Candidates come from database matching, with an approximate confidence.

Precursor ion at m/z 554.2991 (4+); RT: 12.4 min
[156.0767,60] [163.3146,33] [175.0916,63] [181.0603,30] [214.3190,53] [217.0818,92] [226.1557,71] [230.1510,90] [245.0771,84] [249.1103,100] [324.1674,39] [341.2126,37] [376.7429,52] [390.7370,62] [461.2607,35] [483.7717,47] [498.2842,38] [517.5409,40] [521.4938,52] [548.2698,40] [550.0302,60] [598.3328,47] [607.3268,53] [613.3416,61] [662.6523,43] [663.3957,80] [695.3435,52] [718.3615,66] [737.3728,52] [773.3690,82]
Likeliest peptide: TKKVSHVADTKVNTKAQETE - high, 90%
PTMs: none
Elemental formula: C93H160N28O34
Precursor mass error: +1.0 ppm
Share of listed intensity explained: 33%
Cleavages seen: 6 of 19
Protein: Melanoma-associated antigen D2 (MAGED2, Q9UNF1)
Protein positions: 123-142
Measured neutral mass: 2213.167 Da
Annotation: 249.1103 y2, 230.1510 b2, 663.3957 b6-H2O, 390.7370 b7^2+, 550.0302 precursor-NH3^4+, 598.3328 b11^2+, 483.7717 b9^2+, 324.1674 int(VSH), 341.2126 b6^2+

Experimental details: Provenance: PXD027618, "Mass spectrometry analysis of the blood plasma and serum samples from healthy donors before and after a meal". Organism of origin: Homo sapiens. Experimental condition: material: blood serum; clinical group: healthy; extract: endogenous peptides (below 10 kDa ultrafiltrate, C18 desalted). These peptides were analyzed without prior protease digestion. Run on Q Exactive HF.